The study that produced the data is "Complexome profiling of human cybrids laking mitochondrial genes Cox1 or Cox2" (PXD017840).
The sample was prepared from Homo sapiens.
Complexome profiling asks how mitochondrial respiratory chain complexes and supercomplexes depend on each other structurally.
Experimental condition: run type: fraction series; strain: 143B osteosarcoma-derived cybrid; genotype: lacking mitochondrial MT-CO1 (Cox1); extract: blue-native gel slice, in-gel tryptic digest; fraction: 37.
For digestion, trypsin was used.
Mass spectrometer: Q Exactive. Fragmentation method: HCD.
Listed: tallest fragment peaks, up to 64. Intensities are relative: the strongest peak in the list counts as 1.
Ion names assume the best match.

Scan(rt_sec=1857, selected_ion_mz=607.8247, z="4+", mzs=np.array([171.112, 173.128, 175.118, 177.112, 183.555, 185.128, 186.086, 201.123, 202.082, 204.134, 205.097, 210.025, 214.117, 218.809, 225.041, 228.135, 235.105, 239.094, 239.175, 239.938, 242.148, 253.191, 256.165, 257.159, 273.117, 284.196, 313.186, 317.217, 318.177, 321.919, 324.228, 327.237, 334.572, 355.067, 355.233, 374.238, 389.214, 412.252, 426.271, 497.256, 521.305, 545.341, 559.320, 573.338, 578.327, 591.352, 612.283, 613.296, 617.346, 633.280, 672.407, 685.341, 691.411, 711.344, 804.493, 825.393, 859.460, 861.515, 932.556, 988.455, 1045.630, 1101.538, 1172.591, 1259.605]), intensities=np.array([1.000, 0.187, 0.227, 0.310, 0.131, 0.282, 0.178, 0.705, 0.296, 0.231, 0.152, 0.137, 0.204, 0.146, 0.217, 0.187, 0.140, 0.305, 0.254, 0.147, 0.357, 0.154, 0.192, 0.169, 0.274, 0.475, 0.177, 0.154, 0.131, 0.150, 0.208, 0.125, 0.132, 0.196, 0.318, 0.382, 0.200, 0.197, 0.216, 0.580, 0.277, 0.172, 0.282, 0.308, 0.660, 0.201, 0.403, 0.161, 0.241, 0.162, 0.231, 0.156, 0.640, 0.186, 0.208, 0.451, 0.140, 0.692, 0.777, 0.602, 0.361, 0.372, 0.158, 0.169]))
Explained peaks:
175.12 → y(1) +R
497.26 → y(4) +AGH[Carbamidomethyl]
612.28 → y(5) +D
711.34 → y(6) +V
825.39 → y(7) +N
988.46 → y(8) +Y
1101.54 → y(9) +L
1259.61 → y(11) +SA
205.10 → b(2) +FG
318.18 → b(3) +L
389.21 → b(4) +A
573.34 → b(6) +LA
672.41 → b(7) +V
545.34 → a(6)
186.09 → AGG internal
214.12 → GGV internal
228.14 → VAG internal
242.15 → GLA internal
256.17 → ALA internal
273.12 → NSA internal
284.20 → LAV internal
313.19 → VVN internal
355.23 → GLAL internal
Peptide call: FGLALAVAGGVVNSALYNVDAGH[Carbamidomethyl]R
Estimated confidence: moderate
Measured neutral mass: 2427.270 Da